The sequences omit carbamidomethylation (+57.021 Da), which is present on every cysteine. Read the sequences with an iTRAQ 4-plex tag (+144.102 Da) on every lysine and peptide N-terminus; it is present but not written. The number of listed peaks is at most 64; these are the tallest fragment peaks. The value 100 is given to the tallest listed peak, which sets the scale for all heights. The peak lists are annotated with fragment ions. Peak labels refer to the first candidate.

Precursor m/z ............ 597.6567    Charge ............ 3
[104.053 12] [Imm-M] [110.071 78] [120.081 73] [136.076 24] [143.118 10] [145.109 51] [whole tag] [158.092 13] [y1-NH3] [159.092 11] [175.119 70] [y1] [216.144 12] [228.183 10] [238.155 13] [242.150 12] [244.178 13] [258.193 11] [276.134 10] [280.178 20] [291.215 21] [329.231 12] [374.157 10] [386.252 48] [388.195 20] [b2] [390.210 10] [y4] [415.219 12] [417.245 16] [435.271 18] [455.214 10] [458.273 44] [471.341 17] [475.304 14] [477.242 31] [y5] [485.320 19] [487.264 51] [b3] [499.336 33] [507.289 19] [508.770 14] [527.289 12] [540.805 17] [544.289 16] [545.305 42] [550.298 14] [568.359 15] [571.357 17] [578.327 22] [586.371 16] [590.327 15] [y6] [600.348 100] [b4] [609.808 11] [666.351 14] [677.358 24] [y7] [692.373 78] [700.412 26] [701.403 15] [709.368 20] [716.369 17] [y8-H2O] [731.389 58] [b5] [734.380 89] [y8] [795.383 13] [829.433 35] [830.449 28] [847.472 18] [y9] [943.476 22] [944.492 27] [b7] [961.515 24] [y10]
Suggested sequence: NEVLMVNIGSLSTGGR
Estimated confidence: 99%
Lower-ranked matches: nothing close
Modifications: only the fixed ones; Elemental formula: C72[13C]3H131N22[15N]O25S; Explained intensity: 38%; Observed mass: 1789.948 Da; Stretches of unproven order: N1-E2, T13-G15

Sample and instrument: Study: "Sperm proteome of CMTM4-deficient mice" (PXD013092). The sample was prepared from Mus musculus. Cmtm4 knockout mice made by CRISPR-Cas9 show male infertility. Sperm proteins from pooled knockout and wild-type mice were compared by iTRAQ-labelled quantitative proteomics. Sample details: material: sperm; itraq mix: Cmtm4 knockout and wild type. Proteins were digested with trypsin. The peptides were measured on Q Exactive.